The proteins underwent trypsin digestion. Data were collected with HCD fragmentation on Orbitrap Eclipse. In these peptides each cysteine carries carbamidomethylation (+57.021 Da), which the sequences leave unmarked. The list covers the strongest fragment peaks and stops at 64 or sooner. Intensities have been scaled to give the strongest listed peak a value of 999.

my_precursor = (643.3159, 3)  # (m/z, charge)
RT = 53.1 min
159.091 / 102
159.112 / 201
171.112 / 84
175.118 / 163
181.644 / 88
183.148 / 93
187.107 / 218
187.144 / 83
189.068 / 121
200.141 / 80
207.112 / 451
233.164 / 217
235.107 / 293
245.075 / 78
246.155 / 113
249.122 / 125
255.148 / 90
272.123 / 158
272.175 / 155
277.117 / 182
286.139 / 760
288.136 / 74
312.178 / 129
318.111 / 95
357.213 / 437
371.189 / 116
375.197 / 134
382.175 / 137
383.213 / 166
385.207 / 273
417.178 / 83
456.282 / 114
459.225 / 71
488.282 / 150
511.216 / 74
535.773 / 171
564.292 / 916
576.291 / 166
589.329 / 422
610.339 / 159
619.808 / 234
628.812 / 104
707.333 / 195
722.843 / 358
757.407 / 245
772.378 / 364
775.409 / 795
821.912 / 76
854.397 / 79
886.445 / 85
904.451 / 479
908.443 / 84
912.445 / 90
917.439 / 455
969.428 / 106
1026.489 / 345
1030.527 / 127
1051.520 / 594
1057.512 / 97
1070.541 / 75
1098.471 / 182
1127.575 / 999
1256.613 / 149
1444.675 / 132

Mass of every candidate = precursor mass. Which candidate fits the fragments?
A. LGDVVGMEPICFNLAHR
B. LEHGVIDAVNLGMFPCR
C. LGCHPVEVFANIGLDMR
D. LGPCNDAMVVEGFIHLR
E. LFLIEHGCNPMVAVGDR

Pick A, LGDVVGMEPICFNLAHR.

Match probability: 0.90
Identified fragments:
* 171.112 = b2
* 175.118 = y1
* 189.068 = int GM
* 272.123 = int GDV
* 286.139 = b3
* 288.136 = int VGM
* 312.178 = y2
* 318.111 = int GME
* 357.213 = a4
* 371.189 = int GDVV
* 383.213 = y3
* 385.207 = b4
* 417.178 = int VGME
* 459.225 = y7^2
* 564.292 = y9^2
* 610.339 = y5
* 619.808 = y10-H2O^2
* 628.812 = y10^2
* 722.843 = y12^2
* 757.407 = y6
* 772.378 = y13^2
* 821.912 = y14^2
* 917.439 = y7
* 1030.527 = y8
* 1127.575 = y9
* 1256.613 = y10
* 1444.675 = y12